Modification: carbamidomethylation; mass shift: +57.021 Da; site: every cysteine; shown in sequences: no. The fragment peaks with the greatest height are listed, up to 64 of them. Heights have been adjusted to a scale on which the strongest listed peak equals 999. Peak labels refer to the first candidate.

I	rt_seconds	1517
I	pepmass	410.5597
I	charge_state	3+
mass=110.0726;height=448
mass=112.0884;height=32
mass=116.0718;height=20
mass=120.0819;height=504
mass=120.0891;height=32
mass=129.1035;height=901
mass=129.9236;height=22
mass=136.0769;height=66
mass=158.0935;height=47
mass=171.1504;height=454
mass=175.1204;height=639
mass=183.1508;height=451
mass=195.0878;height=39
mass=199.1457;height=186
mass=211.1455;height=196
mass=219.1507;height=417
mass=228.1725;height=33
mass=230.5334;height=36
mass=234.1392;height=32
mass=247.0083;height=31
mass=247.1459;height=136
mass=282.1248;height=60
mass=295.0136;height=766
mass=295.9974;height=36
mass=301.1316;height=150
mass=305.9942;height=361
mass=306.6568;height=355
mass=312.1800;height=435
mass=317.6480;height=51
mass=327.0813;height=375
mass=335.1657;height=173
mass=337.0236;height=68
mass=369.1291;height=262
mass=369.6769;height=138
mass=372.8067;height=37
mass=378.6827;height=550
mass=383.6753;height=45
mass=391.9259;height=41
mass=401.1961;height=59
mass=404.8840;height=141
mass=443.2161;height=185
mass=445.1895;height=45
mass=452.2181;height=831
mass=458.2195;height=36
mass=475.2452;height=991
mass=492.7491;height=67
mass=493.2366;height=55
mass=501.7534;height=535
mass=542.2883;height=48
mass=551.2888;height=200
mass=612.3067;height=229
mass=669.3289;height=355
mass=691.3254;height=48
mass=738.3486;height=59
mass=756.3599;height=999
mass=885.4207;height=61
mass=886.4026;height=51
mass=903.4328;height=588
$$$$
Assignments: y1 +R = 175.1204, y2 +H = 312.1800, y3 +Y = 475.2452, y4 +H = 612.3067, y4^2+ = 306.6568, y5 +G = 669.3289, y5^2+ = 335.1657, y6 +S = 756.3599, y6^2+ = 378.6827, y7 +F = 903.4328, y7^2+ = 452.2181, y8^2+ +V = 501.7534, y9^2+ +V = 551.2888, b2 +KV = 228.1725, y1-NH3 = 158.0935, y3-NH3 = 458.2195, y6-H2O = 738.3486, y6-H2O^2+ = 369.6769, y7-H2O = 885.4207, y7-NH3 = 886.4026, y7-H2O^2+ = 443.2161, y8-H2O^2+ = 492.7491, y8-NH3^2+ = 493.2366, y9-H2O^2+ = 542.2883, b2-NH3 = 211.1455, precursor-NH3^3+ = 404.8840, int VV-CO = 171.1504, int GH = 195.0878, int VV = 199.1457, int VF-CO = 219.1507, int VF = 247.1459, int HY = 301.1316, int SGHY = 445.1895, imm. H = 110.0726, imm. R-NH3 = 112.0884, imm. F = 120.0819, imm. Y = 136.0769
Shortlist:
1) KVVFSGHYHR (prob. 0.99)
Modifications: none; Formula: C57H84N18O13; Intensity explained: 74%; Backbone bonds with an ion: 9 of 9; Precursor neutral mass: 1228.657 Da

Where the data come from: Material from Homo sapiens was analysed. MS/MS fragmentation: HCD.